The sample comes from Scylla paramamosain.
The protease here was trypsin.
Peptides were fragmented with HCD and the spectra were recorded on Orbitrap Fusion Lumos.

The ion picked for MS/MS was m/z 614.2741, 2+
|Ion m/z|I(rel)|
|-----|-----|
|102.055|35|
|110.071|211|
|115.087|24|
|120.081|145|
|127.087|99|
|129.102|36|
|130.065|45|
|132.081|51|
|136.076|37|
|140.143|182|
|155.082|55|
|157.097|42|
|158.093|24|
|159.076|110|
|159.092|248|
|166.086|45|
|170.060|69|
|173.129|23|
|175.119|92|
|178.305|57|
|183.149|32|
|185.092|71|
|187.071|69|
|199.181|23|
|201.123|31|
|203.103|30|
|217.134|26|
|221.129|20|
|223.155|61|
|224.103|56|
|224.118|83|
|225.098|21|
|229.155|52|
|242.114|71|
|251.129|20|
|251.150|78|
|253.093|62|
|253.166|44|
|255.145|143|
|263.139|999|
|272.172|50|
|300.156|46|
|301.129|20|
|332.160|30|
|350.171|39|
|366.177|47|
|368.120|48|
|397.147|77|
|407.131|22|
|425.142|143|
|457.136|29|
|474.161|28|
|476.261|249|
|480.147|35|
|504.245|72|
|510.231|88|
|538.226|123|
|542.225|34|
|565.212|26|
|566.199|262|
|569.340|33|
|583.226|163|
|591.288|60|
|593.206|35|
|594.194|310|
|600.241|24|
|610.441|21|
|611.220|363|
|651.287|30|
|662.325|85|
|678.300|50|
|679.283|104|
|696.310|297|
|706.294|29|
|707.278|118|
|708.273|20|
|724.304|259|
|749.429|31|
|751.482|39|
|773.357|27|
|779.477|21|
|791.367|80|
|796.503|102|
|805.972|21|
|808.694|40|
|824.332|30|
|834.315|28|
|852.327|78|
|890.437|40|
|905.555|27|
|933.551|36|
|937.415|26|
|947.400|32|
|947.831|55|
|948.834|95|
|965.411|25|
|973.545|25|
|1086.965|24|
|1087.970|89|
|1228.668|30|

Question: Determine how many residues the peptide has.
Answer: It has 11 residues.

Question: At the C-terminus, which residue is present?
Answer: Phenylalanine, F.

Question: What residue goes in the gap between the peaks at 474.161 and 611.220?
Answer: Observed difference: 137.059. Matching residue: histidine (H). Residue mass: 137.059.

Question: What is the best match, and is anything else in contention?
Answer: WGDDHIPGSPF
Assignment confidence: very high

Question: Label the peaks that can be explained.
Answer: 166.086: y1, 263.139: y2, 350.171: y3, 504.245: y5, 474.161: b4, 611.220: b5, 724.304: b6, 965.411: b9, 332.160: y3-H2O, 593.206: b5-H2O, 706.294: b6-H2O, 947.400: b9-H2O, 583.226: a5, 696.310: a6, 937.415: a9, 224.103: internal-PGS-H2O, 242.114: internal-PGS, 366.177: internal-DHI, 368.120: internal-DDH, 425.142: internal-GDDH, 110.071: H immonium, 120.081: F immonium, 159.092: W immonium

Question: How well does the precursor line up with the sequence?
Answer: Theory gives m/z 614.2751; the error is then -1.6 ppm.

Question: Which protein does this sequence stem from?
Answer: Filamin-A (O3P69_013002, A0AAW0TTV3), residues 1251 to 1261.